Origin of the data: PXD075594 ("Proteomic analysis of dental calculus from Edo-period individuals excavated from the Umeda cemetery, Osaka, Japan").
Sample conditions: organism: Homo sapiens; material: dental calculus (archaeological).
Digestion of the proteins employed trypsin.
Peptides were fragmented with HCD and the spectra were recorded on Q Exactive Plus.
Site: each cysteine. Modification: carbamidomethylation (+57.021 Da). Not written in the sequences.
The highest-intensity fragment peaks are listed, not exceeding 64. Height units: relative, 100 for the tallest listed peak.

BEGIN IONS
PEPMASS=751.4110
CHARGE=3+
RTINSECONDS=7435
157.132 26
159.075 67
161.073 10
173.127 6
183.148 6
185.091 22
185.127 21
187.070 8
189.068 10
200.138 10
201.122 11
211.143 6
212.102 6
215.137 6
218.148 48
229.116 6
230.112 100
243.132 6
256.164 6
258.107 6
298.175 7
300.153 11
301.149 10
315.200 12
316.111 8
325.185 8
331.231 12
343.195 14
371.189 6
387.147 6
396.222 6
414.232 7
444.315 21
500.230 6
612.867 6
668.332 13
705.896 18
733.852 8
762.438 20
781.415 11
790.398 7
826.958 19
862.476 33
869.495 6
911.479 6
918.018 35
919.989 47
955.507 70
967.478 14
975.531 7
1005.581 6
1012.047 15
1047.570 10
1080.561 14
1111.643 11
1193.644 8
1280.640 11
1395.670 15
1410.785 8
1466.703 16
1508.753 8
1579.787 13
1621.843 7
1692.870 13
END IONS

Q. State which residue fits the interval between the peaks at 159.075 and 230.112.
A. The residue mass of alanine (A) is 71.037, which matches the gap of 71.037.

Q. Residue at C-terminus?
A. K (lysine).

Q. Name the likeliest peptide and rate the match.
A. SAALAN[Deamidated]AELGELPRDIADLIAK (very strong)

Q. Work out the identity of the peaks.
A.
| m/z | ion |
|---|---|
| 157.13 | internal AL-CO |
| 159.08 | b(2) |
| 183.15 | internal LP-CO |
| 185.13 | internal AL |
| 187.07 | internal AN[Deamidated] |
| 200.14 | y(2)-H2O |
| 201.12 | y(2)-NH3 |
| 211.14 | internal LP |
| 212.10 | b(3)-H2O |
| 215.14 | internal EL-CO |
| 218.15 | y(2) |
| 229.12 | internal DI |
| 230.11 | b(3) |
| 243.13 | internal EL |
| 256.16 | internal AAL |
| 258.11 | internal AN[Deamidated]A |
| 300.15 | internal LAN[Deamidated] |
| 315.20 | a(4) |
| 316.11 | internal N[Deamidated]AE |
| 325.19 | b(4)-H2O |
| 331.23 | y(3) |
| 343.20 | b(4) |
| 371.19 | internal ALAN[Deamidated] |
| 387.15 | internal AN[Deamidated]AE |
| 396.22 | b(5)-H2O |
| 414.23 | b(5) |
| 444.32 | y(4) |
| 612.87 | y(11)++ |
| 668.33 | internal PRDIAD |
| 705.90 | y(13)++ |
| 762.44 | y(14)++ |
| 826.96 | y(15)++ |
| 862.48 | y(16)++ |
| 911.48 | y(17)-NH3++ |
| 919.99 | y(17)++ |
| 955.51 | y(18)++ |
| 1012.05 | y(19)++ |
| 1047.57 | y(20)++ |
| 1111.64 | y(10) |
| 1410.79 | y(13) |

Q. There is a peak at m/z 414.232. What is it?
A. The identity of the m/z 414.232 peak is b(5): the first 5 residues (SAALA), charge 1+.

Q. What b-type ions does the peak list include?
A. b2, b3, b4 and b5.